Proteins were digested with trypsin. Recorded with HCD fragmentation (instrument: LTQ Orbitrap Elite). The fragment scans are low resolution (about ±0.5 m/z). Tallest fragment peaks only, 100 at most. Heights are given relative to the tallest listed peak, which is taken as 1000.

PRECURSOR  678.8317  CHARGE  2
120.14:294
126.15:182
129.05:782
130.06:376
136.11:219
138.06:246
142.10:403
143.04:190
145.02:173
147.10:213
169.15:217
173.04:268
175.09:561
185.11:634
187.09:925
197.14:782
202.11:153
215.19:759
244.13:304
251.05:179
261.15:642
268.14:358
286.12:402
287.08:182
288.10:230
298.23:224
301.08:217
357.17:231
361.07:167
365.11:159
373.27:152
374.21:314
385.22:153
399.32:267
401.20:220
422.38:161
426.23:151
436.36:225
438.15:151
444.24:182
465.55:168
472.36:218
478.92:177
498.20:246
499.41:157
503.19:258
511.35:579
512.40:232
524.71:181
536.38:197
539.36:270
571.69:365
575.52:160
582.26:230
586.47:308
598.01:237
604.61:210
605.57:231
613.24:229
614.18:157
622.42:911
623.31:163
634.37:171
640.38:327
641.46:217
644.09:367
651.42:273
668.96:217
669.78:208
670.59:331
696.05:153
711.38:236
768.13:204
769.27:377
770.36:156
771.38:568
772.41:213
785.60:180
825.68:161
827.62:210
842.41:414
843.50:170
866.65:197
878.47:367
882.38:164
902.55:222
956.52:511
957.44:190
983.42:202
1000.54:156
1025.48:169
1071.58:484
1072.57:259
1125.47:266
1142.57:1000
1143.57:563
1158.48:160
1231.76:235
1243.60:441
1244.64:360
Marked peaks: y1-H2O (129.05), y1 (147.10), a2 (187.09), b2-H2O (197.14), b2 (215.19), y2 (261.15), b3-H2O (268.14), b3 (286.12), a4 (373.27), y3 (374.21), b4 (401.20), y8++ (478.92), b5-NH3 (498.20), y4 (511.35), y4 M+1 (512.40), y9++ (536.38), y11++ (622.42), y5 (640.38), y6 (771.38), y6 M+1 (772.41), y7 (842.41), y7 M+1 (843.50), y8 (956.52), y8 M+1 (957.44), b9 (983.42), y9 (1071.58), y9 M+1 (1072.57), y10 (1142.57), y10 M+1 (1143.57), y11 (1243.60), y11 M+1 (1244.64)
Proposed sequence: ITADNAMEHLNK [99%]
Elemental formula: C56H93N17O20S
Theoretical neutral mass: 1355.6503 Da
Explained intensity: 46%
Bonds covered: 11 of 11
Source protein: Uncharacterized protein (Ccel_1441, B8I1W9)
Location: 171-182
Organism: Ruminiclostridium cellulolyticum
Measured neutral mass: 1355.649 Da
Termini: one end was not made by the enzyme
Order not shown by the fragments: none